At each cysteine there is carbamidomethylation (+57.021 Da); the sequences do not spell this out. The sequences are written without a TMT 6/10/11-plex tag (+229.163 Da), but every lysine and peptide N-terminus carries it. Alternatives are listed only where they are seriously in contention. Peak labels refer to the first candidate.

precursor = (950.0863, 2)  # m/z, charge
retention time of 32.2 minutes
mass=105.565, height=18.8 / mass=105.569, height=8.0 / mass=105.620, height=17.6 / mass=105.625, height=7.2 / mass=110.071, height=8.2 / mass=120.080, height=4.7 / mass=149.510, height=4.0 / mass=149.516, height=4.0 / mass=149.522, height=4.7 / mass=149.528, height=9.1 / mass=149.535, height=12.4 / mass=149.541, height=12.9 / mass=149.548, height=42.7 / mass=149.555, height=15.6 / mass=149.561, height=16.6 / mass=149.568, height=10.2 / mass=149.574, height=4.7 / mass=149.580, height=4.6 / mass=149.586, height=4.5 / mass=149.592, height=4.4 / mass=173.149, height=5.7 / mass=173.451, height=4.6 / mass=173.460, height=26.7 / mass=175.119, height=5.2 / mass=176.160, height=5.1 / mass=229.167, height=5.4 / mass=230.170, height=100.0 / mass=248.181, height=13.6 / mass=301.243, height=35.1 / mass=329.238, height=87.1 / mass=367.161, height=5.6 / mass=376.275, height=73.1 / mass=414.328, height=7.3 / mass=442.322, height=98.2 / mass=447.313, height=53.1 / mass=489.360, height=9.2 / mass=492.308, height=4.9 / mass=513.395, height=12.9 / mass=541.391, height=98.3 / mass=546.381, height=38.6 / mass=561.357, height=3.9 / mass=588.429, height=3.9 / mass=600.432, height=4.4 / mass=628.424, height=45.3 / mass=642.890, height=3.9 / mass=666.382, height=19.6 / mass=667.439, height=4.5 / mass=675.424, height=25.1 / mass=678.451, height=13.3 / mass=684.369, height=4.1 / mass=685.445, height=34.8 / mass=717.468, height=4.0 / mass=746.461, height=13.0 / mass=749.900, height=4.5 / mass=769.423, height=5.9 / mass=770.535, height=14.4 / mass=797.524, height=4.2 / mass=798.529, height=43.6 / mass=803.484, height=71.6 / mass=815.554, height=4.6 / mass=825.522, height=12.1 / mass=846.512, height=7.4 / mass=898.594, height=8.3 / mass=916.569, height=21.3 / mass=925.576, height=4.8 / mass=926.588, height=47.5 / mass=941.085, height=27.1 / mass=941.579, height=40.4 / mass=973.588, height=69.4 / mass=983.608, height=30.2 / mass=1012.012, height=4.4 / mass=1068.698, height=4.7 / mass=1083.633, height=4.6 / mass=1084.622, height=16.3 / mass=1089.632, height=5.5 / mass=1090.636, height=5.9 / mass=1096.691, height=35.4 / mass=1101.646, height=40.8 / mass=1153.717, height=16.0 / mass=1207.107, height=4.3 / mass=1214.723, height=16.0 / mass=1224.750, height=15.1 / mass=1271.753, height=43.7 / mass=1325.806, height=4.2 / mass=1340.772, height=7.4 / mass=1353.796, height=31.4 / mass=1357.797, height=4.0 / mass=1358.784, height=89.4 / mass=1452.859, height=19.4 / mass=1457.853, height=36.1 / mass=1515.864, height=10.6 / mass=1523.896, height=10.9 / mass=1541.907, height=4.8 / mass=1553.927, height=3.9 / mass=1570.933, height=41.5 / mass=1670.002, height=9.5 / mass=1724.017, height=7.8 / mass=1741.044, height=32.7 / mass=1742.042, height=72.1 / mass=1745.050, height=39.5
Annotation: 376.275 [y1], 447.313 [y2], 546.381 [y3], 675.424 [y4], 746.461 [y5], 803.484 [y6], 916.569 [y7], 973.588 [y8], 1101.646 [y9], 1214.723 [y10], 1271.753 [y11], 1358.784 [y12], 1457.853 [y13], 1570.933 [y14], 329.238 [b1], 442.322 [b2], 541.391 [b3], 628.424 [b4], 685.445 [b5], 798.529 [b6], 926.588 [b7], 983.608 [b8], 1096.691 [b9], 1153.717 [b10], 1224.750 [b11], 1353.796 [b12], 1452.859 [b13], 1523.896 [b14], 1083.633 [y9-H2O], 1084.622 [y9-NH3], 1340.772 [y12-H2O], 667.439 [b5-H2O], 301.243 [a1], 414.328 [a2], 513.395 [a3], 600.432 [a4], 770.535 [a6], 898.594 [a7], 1068.698 [a9], 1325.806 [a12], 941.085 [p-H2O++], 941.579 [p-NH3++], 230.170 [cleaved tag]
Proposed peptide: VLVSGLQGLGAEVAK
Confidence in the match: 0.99
Modifications: only the fixed ones | Calculated mass: 1898.1606 Da | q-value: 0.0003 | Neutral mass: 1898.158 Da

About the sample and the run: The sample under study is from Homo sapiens. The sample: material: sperm from semen; clinical group: normal. The proteins underwent trypsin digestion. Data were collected with HCD fragmentation on Orbitrap Fusion.